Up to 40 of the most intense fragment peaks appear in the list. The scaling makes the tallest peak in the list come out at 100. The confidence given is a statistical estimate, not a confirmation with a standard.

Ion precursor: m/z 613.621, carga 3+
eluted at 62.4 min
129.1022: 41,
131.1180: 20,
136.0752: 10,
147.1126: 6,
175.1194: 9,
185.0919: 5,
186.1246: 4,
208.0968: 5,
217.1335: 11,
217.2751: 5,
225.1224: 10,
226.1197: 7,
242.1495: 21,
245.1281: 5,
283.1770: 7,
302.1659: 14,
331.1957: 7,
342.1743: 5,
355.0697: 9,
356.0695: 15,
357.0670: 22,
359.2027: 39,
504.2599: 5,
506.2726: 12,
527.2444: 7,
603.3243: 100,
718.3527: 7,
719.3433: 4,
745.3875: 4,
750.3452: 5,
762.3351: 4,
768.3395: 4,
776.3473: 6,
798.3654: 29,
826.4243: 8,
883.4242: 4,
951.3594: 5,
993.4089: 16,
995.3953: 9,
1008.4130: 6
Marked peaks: 175.1194 -> y1 +R, 359.2027 -> y3 +PS, 506.2726 -> y4 +F, 603.3243 -> y5 +P, 302.1659 -> y5(2+), 718.3527 -> y6 +D, 242.1495 -> b2 +LQ, 1008.4130 -> b10, 245.1281 -> y2-NH3, 342.1743 -> y3-NH3, 225.1224 -> b2-NH3, 185.0919 -> int(PS), 226.1197 -> int(QP)
Candidate: LQPSSSPETGLDPFPSR plus an aluminium ion in place of three protons (+23.958 Da), site not determined, 0.40; something unlisted, 0.60
Observed mass: 1837.841 Da

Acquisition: The biological material was derived from Mus musculus. Proteolytic enzyme: trypsin. Instrument: Q Exactive HF-X (fragmentation by HCD).